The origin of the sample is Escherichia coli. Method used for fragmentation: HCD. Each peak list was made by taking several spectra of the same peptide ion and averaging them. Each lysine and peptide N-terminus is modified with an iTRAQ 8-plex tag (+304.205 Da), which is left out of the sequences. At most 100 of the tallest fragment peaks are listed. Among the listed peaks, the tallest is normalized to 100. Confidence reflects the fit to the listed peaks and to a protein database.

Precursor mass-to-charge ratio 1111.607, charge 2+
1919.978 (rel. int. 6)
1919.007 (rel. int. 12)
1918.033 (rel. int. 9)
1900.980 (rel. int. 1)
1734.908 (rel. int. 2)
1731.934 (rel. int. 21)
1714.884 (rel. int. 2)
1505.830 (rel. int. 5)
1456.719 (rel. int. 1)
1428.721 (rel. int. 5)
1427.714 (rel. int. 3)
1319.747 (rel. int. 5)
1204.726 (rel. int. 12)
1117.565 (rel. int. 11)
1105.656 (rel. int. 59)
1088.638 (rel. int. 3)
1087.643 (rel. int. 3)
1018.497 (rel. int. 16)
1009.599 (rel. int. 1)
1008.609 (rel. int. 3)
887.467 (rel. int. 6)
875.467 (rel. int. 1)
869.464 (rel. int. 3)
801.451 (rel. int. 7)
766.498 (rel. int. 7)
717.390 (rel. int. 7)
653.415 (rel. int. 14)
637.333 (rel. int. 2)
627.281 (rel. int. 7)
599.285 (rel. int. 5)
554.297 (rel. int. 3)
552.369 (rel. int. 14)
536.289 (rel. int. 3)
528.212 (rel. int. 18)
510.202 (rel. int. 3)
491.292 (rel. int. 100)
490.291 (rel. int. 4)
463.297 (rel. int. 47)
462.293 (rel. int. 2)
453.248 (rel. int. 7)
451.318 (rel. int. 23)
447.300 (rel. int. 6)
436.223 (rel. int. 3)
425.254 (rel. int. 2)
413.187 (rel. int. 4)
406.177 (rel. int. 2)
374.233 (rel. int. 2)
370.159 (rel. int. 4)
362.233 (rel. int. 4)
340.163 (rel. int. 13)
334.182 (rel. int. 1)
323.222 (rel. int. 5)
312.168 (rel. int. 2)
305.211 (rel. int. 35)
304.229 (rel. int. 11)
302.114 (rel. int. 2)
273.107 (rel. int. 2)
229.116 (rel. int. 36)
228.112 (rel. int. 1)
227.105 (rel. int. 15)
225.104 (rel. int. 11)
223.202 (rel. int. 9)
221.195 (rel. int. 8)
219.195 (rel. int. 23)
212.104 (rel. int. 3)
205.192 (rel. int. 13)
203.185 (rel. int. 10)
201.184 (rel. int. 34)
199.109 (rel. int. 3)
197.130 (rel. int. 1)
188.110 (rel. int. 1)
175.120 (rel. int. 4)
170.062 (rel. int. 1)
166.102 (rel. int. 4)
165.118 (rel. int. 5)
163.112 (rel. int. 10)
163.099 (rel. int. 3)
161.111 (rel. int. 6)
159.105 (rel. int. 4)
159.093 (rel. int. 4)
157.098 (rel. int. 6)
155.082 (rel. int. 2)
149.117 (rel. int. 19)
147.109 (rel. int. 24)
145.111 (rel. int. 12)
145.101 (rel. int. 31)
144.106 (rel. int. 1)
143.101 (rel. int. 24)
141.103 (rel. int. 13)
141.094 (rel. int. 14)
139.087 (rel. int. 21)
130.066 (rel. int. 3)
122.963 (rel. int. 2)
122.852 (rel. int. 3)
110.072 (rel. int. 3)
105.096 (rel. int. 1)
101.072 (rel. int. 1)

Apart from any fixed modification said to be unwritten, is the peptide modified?
No reportable modification.

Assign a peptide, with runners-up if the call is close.
WPEWDVPGGQLTTK
Reliability: firm

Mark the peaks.
101.072 -> immonium Q, 159.093 -> immonium W, 212.104 -> internal PGG, 305.211 -> whole tag, 340.163 -> internal PGGQ, 413.187 -> internal PEW, 451.318 -> y1+, 453.248 -> internal PGGQL, 463.297 -> a1+, 491.292 -> b1+, 528.212 -> internal PEWD, 552.369 -> y2+, 554.297 -> internal PGGQLT, 627.281 -> internal PEWDV, 653.415 -> y3+, 717.390 -> b3+, 766.498 -> y4+, 1008.609 -> y7+, 1009.599 -> y7+ M+1, 1018.497 -> b5+, 1087.643 -> y8-H2O+, 1088.638 -> y8-NH3+, 1105.656 -> y8+, 1117.565 -> b6+, 1204.726 -> y9+, 1319.747 -> y10+, 1428.721 -> a10+, 1456.719 -> b10+, 1505.830 -> y11+, 1714.884 -> y13-NH3+, 1731.934 -> y13+